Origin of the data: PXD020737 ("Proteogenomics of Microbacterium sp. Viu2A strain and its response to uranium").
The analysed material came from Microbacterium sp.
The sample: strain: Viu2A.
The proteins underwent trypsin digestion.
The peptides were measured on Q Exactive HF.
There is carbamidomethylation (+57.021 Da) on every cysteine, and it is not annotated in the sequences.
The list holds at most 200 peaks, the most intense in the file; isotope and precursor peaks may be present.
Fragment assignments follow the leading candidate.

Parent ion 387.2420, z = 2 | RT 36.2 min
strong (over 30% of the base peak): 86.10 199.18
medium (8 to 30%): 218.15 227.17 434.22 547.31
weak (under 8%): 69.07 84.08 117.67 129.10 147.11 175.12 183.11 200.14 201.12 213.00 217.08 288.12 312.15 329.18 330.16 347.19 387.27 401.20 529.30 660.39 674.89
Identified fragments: 86.10 [immonium L/I], 199.18 [a2], 547.31 [y5], 218.15 [y2], 227.17 [b2], 434.22 [y4], 147.11 [y1], 660.39 [y6], 129.10 [y1-H2O], 201.12 [y2-NH3], 288.12 [internal-SEA], 330.16 [y3-NH3], 329.18 [y3-H2O], 347.19 [y3], 401.20 [internal-LSEA], 217.08 [internal-SE], 200.14 [y2-H2O], 529.30 [y5-H2O], 84.08 [immonium K-NH3]
Sequence: ILLSEAK (confidence 99%)
Mods: none
Formula: C35H64N8O11
Mass error: -0.0 ppm
Share of listed intensity explained: 92%
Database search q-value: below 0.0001